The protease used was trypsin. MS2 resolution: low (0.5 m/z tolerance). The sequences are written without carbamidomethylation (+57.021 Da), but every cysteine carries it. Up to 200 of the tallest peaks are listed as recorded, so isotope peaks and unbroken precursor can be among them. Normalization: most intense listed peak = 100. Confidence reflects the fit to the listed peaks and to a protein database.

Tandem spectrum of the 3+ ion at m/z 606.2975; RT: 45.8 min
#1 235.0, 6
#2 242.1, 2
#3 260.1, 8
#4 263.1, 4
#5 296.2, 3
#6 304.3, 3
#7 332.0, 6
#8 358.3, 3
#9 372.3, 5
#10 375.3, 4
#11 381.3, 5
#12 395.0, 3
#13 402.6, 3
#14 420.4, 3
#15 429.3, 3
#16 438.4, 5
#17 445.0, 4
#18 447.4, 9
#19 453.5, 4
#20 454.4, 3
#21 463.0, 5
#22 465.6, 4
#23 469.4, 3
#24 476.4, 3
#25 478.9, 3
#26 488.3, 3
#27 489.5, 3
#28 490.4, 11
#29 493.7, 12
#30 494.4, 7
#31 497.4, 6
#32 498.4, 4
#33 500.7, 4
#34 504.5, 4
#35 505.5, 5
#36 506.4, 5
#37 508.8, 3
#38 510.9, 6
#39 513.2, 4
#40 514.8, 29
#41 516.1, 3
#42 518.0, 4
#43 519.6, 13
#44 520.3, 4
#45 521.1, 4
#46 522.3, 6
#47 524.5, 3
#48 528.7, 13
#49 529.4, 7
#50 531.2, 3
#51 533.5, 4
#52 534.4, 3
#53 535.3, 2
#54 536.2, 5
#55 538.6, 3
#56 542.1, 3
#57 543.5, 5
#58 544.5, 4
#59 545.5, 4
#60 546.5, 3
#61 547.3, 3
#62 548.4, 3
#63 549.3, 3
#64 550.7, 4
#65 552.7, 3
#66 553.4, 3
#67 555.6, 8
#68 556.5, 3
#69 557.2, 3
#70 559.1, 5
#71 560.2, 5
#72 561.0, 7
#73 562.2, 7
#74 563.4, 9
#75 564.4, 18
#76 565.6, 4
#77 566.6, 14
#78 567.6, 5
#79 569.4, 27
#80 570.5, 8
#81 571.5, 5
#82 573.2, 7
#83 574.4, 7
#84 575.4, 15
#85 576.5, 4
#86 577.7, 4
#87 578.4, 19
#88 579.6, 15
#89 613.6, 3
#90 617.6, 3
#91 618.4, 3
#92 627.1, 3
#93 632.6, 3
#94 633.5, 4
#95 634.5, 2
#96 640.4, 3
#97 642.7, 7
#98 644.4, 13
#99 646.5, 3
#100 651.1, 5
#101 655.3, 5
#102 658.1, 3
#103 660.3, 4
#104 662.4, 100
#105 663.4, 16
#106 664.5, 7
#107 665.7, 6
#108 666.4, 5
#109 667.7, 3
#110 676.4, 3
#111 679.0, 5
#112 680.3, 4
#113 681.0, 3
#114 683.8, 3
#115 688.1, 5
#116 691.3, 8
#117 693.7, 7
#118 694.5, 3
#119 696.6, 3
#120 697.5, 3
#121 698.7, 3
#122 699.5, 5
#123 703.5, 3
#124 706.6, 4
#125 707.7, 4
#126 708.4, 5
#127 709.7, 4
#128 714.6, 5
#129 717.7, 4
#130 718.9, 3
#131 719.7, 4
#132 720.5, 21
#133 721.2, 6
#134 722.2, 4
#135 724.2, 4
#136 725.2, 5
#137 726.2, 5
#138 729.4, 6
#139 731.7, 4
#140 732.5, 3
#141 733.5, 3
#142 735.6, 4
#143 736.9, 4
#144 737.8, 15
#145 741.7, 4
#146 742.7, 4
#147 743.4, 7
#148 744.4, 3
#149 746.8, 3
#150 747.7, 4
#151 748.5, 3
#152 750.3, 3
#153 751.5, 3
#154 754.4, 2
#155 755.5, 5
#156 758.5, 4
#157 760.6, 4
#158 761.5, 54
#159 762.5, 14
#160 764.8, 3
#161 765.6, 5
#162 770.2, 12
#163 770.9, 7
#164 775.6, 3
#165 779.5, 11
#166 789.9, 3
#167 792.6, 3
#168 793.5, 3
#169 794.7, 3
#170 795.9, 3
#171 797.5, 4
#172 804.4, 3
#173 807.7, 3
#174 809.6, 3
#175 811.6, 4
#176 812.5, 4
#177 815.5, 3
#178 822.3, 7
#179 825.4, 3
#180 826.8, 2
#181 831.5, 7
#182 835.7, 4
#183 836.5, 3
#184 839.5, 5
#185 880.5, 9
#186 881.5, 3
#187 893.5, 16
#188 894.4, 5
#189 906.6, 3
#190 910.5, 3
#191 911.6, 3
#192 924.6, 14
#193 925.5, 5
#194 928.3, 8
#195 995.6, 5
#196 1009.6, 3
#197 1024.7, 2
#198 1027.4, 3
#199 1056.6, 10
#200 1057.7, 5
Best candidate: MKFEGTQAYVATDDLK
Match confidence: 0.99
Molecular formula: C80H125N19O27S
Calculated monoisotopic mass: 1815.8713 Da
Error: -0.3 ppm
Share of listed intensity explained: 31%
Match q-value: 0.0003
Order taken from the database: M1-Q7, A11-T12, D14-K16
Peak annotations:
260.1 → b2 or y2
375.3 → y3
447.4 → b8²⁺
490.4 → y4
528.7 → b9²⁺
569.4 → b10-H2O²⁺
575.4 → b5-H2O
576.5 → b5-H2O+i
578.4 → b10²⁺
644.4 → y6-H2O
662.4 → y6
663.4 → y6+i
761.5 → y7
762.5 → y7+i
779.5 → y14²⁺ or b14²⁺
893.5 → b8
894.4 → b8+i
924.6 → y8
925.5 → y8+i
995.6 → y9
1056.6 → b9
1057.7 → b9+i